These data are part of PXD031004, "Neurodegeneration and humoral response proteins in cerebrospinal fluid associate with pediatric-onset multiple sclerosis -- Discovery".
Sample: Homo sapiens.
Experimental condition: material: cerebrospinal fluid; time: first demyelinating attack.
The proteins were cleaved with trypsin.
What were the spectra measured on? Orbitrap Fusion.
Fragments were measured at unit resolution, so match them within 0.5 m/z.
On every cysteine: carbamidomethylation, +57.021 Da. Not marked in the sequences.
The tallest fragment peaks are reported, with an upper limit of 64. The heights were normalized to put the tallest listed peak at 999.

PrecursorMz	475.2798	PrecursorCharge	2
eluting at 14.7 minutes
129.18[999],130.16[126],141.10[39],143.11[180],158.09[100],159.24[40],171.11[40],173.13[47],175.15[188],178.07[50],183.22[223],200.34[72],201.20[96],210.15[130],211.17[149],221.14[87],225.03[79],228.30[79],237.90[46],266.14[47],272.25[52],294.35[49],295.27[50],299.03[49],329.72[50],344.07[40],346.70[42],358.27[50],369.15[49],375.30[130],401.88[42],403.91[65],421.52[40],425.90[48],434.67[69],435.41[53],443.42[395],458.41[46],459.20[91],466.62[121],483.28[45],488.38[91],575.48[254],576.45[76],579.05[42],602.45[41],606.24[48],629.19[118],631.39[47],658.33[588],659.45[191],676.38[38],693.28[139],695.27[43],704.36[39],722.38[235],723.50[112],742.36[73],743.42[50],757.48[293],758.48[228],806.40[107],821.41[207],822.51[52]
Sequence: KVM[Oxidation]SISIR
Confidence: 0.99
PTMs: oxidation on M3
Precursor error: +2.5 ppm
Matched intensity: 30%
Cleavages seen: 4 of 7
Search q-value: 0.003
Organism: Homo sapiens
Observed mass: 948.545 Da
Order not fixed by the main ion series: M3-S4, I5-I7
Peak assignments: 175.15 = y1; 488.38 = y4; 722.38 = y6; 821.41 = y7; 228.30 = b2; 158.09 = y1-NH3; 704.36 = y6-H2O; 210.15 = b2-H2O; 211.17 = b2-NH3; 757.48 = b7-H2O; 200.34 = a2; 375.30 = y3 or b3; 575.48 = y5 or b5; 466.62 = precursor-H2O^2; 723.50 = y6 isotope; 822.51 = y7 isotope